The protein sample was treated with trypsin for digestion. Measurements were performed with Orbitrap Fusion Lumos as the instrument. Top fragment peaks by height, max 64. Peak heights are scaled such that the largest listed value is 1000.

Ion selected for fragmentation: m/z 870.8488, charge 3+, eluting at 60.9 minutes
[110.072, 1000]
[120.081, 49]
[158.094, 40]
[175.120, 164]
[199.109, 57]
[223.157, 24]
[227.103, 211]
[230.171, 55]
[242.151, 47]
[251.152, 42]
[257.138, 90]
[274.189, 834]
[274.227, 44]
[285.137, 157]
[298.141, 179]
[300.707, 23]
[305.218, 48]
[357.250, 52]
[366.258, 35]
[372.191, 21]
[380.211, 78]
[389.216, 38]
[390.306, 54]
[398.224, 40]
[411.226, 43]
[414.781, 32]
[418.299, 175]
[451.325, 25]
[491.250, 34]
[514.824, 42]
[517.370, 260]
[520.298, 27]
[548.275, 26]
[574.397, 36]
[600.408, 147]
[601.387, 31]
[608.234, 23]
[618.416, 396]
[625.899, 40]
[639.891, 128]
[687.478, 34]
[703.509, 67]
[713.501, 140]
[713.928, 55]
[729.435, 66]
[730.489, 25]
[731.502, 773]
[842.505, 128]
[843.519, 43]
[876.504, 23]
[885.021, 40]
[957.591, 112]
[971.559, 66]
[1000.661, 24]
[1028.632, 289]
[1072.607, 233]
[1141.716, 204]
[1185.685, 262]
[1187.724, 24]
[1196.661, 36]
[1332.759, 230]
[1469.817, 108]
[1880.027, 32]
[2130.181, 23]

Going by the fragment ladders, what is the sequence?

At charge 3+, a precursor m/z of 870.8488 gives a neutral mass of 2609.525 Da.

y ions: C-terminus first, starting mass water plus a proton (19.018):
y1 175.120: +156.102 = R
y2 274.189: +99.069 = V
y3 389.216: +115.027 = D
y? 729.435: +340.219 = a stretch of undetermined residues
y? 842.505: +113.070 = L/I
y? 971.559: +129.054 = E
y? 1072.607: +101.048 = T
y? 1185.685: +113.078 = L/I
y? 1332.759: +147.074 = F
y? 1469.817: +137.058 = H
y? 1880.027: +410.210 = a stretch of undetermined residues
Remainder from the last y ion to MH+: 730.50 = a stretch of undetermined residues

b-ion ladder, read starting at the N-terminus, from a single proton (1.007):
b1 418.299: +417.292 = L/I with the terminal +304.21
b2 517.370: +99.071 = V
b3 618.416: +101.046 = T
b4 731.502: +113.086 = L/I
b6 957.591: +226.089 = a gap that could be E + P
b7 1028.632: +71.041 = A
b8 1141.716: +113.084 = L/I

That gives [TMTpro]-LVTL<226.089>ALHFLTEL<340.219>DVR; these steps do not settle the rest. Read L as L or I.

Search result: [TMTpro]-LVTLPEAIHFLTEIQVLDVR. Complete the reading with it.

- PE: calculated 226.095, observed 226.089
- QVL: calculated 340.211, observed 340.219
Whole peptide: calculated 2609.512 Da, measured 2609.525.

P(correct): 99%
Peak assignments:
- 175.120: y1
- 274.189: y2
- 389.216: y3
- 729.435: y6
- 842.505: y7
- 971.559: y8
- 1072.607: y9
- 1185.685: y10
- 1332.759: y11
- 1469.817: y12
- 1880.027: y16
- 418.299: b1
- 517.370: b2
- 618.416: b3
- 731.502: b4
- 957.591: b6
- 1028.632: b7
- 1141.716: b8
- 639.891: b9++
- 885.021: b13++
- 158.094: y1-NH3
- 372.191: y3-NH3
- 600.408: b3-H2O
- 713.501: b4-H2O
- 390.306: a1
- 703.509: a4
- 199.109: PE-CO internal
- 223.157: IH-CO internal
- 227.103: PE internal
- 242.151: IQ internal
- 251.152: IH internal
- 257.138: HF-CO internal
- 285.137: HF internal
- 298.141: PEA internal
- 398.224: IHF internal
- 411.226: LPEA internal
- 491.250: FLTE internal
- 110.072: Imm-H
- 120.081: Imm-F
- 305.218: whole tag